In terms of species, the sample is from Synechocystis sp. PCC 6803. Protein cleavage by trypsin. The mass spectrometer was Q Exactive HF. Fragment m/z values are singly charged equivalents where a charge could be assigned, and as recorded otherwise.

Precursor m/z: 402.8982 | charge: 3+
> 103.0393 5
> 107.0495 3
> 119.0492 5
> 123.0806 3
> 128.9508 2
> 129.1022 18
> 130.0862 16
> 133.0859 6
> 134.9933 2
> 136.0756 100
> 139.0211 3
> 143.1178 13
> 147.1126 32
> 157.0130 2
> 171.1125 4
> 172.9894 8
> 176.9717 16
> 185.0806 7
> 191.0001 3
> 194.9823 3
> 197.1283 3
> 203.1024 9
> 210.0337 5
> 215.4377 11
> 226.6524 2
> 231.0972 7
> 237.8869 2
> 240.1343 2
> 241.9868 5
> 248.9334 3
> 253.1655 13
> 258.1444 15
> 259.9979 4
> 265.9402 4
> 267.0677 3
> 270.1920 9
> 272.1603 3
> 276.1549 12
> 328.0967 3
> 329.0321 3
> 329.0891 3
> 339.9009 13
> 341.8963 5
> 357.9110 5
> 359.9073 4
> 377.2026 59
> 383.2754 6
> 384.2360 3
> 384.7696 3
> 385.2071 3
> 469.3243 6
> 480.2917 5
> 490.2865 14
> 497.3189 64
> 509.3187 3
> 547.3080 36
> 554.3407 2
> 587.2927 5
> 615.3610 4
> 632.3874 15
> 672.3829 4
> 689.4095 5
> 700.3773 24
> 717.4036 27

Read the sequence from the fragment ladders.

The precursor has m/z 402.8982 and charge 3+, which gives a neutral mass of 1205.673 Da.

Starting from water plus a proton (19.018), the y series reads from the C-terminus:
y1 147.1126: +128.0948 = K
y2 276.1549: +129.0423 = E
y3 377.2026: +101.0477 = T
y4 490.2865: +113.0839 = L/I
y5 547.3080: +57.0215 = G
The last y ion falls 659.37 short of MH+, which corresponds to a stretch that the mass alone does not identify

We read the b series from the N-terminus, starting from a proton (1.007):
b2 270.1920: +269.1847 = tentatively L/I + R, order unknown
b3 383.2754: +113.0834 = L/I
b4 497.3189: +114.0435 = N
b6 717.4036: +220.0847 = tentatively G + Y, order unknown

The complement of y 547.3080 lies 163.06 from b 497.3189: Y

The steps fix <gap 269.1847>LNYGLTEK, where a mass stands for residues that they leave open. L is written for L/I.

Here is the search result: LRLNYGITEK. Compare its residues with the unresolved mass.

The gap of 269.1847 is LR, calculated 269.185.
Whole peptide: calculated 1205.677 Da, measured 1205.673.

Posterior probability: 99%
Peak identities: 147.1126 (y1 +K) | 276.1549 (y2 +E) | 377.2026 (y3 +T) | 490.2865 (y4 +I) | 547.3080 (y5 +G) | 270.1920 (b2 +LR) | 383.2754 (b3 +L) | 497.3189 (b4 +N) | 717.4036 (b6 +YG) | 129.1022 (y1-H2O) | 130.0862 (y1-NH3) | 258.1444 (y2-H2O) | 253.1655 (b2-NH3) | 480.2917 (b4-NH3) | 700.3773 (b6-NH3) | 469.3243 (a4) | 689.4095 (a6) | 143.1178 (internal GI-CO) | 171.1125 (internal GI) | 203.1024 (internal TE-CO) | 231.0972 (internal TE) | 272.1603 (internal GIT) | 384.2360 (internal RLN) | 136.0756 (imm. Y)